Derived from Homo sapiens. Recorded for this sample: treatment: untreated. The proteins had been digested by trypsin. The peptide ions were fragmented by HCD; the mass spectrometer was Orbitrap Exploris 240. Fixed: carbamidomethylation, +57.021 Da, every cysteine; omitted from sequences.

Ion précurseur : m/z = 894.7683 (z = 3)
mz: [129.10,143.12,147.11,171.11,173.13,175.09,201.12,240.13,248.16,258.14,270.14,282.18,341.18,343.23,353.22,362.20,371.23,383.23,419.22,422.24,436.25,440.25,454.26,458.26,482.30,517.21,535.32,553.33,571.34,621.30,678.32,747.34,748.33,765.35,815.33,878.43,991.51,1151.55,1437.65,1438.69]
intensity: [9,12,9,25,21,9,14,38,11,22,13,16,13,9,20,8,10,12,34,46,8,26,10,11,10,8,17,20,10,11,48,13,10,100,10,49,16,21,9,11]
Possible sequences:
#1 VASISLPTSCASAGTQCLISGW[Oxidation]GNTK 0.90
Modifications: oxidation on W22 | Formula: C112H184N32O40S2 | Calculated mass: 2681.2789 Da | Mass error: +1.6 ppm | Bond coverage: 15 of 25 | Protein: Serine protease 1 (PRSS1, P00760) | Location: 123-148 | Organism: Bos taurus | Observed mass: 2681.283 Da
Identified fragments:
mz,ion
765.35,y7
878.43,y8
678.32,y6
240.13,b3-18
419.22,y4
440.25,b5-18
171.11,b2
258.14,b3
1151.55,y10
173.13,internal SI-28
553.33,b6-18
353.22,b4-18
991.51,y9
201.12,internal SI
747.34,y7-18
143.12,a2
248.16,y2
458.26,b5
621.30,y5
571.34,b6
748.33,y7-17
371.23,b4
147.11,y1
129.10,y1-18
343.23,a4
517.21,internal PTSCA
362.20,y3